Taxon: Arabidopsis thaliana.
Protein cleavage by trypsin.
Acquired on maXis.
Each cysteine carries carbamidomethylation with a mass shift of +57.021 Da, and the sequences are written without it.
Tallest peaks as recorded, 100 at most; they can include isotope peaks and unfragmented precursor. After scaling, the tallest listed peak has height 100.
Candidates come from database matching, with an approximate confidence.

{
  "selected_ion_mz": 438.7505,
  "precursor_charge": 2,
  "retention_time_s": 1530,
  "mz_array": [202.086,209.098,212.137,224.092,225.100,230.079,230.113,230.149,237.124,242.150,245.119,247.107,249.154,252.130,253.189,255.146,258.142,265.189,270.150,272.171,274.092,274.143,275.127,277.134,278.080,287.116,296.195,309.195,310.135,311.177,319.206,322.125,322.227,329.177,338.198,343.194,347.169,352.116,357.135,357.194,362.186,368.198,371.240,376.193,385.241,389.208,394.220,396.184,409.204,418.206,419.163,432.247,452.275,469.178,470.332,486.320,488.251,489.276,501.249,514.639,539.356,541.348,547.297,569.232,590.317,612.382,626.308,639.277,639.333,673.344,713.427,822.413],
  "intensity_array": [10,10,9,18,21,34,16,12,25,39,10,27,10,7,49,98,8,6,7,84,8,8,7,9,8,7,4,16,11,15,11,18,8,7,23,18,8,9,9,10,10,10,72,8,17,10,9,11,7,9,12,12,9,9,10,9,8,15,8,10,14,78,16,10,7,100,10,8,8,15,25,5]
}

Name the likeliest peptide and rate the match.
YTAGIVPR [almost certain]

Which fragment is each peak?
230.113	internal TAG
237.124	a2
242.150	internal AGI
247.107	b2-H2O
255.146	y2-NH3
272.171	y2
371.240	y3
488.251	b5-H2O
541.348	y5
612.382	y6
713.427	y7

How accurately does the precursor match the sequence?
Compared with the calculated m/z (438.7505), the error amounts to -0.1 ppm.

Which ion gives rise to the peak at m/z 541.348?
The peak at m/z 541.348 is the ion y5, which here means the last 5 residues (GIVPR), charge 1+.

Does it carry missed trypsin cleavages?
It has none.

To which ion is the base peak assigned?
Assignment for m/z 612.382: y6, i.e. the last 6 residues (AGIVPR), charge 1+.